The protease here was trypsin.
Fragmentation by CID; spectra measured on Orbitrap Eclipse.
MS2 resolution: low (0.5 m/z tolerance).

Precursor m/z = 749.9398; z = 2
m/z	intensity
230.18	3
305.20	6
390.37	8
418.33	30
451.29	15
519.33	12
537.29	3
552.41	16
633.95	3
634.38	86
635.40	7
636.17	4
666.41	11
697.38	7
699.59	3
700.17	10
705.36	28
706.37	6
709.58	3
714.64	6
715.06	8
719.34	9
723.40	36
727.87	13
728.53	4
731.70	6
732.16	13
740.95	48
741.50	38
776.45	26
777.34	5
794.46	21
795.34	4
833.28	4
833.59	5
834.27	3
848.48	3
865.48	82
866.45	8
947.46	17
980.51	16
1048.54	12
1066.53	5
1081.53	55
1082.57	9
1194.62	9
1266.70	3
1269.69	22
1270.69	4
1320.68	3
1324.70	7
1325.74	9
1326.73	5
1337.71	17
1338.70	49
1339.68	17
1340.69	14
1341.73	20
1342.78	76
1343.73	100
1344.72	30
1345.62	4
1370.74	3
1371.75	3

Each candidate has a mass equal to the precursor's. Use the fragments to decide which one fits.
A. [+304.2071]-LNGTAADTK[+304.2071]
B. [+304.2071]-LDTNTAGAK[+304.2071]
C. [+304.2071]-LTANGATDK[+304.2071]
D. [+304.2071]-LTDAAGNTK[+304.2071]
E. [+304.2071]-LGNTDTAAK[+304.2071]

Answer: D ([+304.2071]-LTDAAGNTK[+304.2071]). Looking at matched b and y ions, we get 6 for A, 6 for B, 7 for C, 16 for D and 4 for E.

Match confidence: 99%
Fragment matches:
m/z 390.37: a1+
m/z 418.33: b1+
m/z 451.29: y1+
m/z 519.33: b2+
m/z 552.41: y2+
m/z 634.38: b3+
m/z 635.40: b3+ isotope
m/z 666.41: y3+
m/z 705.36: b4+
m/z 723.40: y4+
m/z 740.95: precursor-H2O++
m/z 776.45: b5+
m/z 794.46: y5+
m/z 795.34: y5+ isotope
m/z 833.59: b6+
m/z 848.48: y6-NH3+
m/z 865.48: y6+
m/z 866.45: y6+ isotope
m/z 947.46: b7+
m/z 980.51: y7+
m/z 1048.54: b8+
m/z 1081.53: y8+
m/z 1082.57: y8+ isotope